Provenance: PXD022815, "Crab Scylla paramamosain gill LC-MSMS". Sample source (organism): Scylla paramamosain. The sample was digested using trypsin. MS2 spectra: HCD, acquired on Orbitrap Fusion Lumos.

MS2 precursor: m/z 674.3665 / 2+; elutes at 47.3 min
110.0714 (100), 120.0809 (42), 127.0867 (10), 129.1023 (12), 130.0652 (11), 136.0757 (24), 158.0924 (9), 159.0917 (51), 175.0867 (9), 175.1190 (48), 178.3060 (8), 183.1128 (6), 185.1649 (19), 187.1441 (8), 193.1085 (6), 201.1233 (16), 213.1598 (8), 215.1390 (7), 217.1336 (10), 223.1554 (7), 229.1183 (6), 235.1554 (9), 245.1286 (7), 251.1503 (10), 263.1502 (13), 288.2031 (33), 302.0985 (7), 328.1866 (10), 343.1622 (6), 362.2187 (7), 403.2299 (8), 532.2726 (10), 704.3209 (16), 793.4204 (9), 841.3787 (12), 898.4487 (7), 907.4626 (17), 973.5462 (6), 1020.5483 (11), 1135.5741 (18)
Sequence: VLDINYNIDLR
Probability: 0.99
Runners-up: none
Elemental formula: C60H98N16O19
Monoisotopic mass: 1346.7194 Da
Mass error: -0.7 ppm
Explained intensity: 35%
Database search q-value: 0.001
Cleavage: one end was not made by the enzyme
What each peak is:
* 175.12 = y1
* 288.20 = y2
* 403.23 = y3
* 793.42 = y6
* 907.46 = y7
* 1020.55 = y8
* 1135.57 = y9
* 213.16 = b2
* 328.19 = b3
* 158.09 = y1-NH3
* 185.16 = a2
* 343.16 = internal DIN
* 136.08 = imm Y